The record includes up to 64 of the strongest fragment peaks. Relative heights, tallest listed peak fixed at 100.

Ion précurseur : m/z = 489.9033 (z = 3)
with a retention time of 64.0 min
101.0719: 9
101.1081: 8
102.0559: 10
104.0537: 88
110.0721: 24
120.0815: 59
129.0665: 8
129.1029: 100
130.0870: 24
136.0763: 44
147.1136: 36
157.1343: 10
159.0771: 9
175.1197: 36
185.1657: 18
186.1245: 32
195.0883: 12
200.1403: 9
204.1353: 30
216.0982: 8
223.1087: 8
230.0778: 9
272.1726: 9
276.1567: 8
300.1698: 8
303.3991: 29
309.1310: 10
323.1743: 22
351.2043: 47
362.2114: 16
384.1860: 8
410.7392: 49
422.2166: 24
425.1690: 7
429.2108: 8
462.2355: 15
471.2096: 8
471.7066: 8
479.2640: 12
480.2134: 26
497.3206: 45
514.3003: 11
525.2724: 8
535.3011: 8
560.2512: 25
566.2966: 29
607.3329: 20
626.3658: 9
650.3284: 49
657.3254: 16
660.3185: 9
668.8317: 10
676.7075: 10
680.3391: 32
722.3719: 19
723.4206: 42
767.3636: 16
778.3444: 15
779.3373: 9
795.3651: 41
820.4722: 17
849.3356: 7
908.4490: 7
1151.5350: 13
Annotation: y1 +K at 147.1136, y2 +G at 204.1353, y3 +F at 351.2043, y4 +Q at 479.2640, y5 +S at 566.2966, y6 +N at 680.3391, y7 +D at 795.3651, y8 +L at 908.4490, y10 +NE at 1151.5350, y12++ +GK at 668.8317, b5 at 560.2512, y1-H2O at 129.1029, y1-NH3 at 130.0870, y2-H2O at 186.1245, y4-NH3 at 462.2355, y7-NH3 at 778.3444, y12-NH3++ at 660.3185, int. GKN at 300.1698, int. GKNE at 429.2108, Imm-Q at 101.0719, Imm-K at 101.1081, Imm-E at 102.0559, Imm-M at 104.0537, Imm-F at 120.0815
Candidate: MGKNELDNSQFGK 99%
Modifications: none
Calculated monoisotopic mass: 1466.6824 Da
Intensity explained: 49%
Cleavages seen: 10 of 12
Observed mass: 1466.688 Da
Stretches of unproven order: G2-K3, N4-E5
Likely also present: HGNLIDPPEPKPR [z=3] - y1 at 175.1197, b2 at 195.0883, y2 at 272.1726, b3 at 309.1310, b4 at 422.2166, y4 at 497.3206, b5 at 535.3011, y5 at 626.3658, b6 at 650.3284, y6 at 723.4206, y7 at 820.4722

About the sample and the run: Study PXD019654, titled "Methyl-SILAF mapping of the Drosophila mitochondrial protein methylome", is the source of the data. The sample analysed here came from Drosophila melanogaster. The protease used was trypsin. Fragmentation: HCD.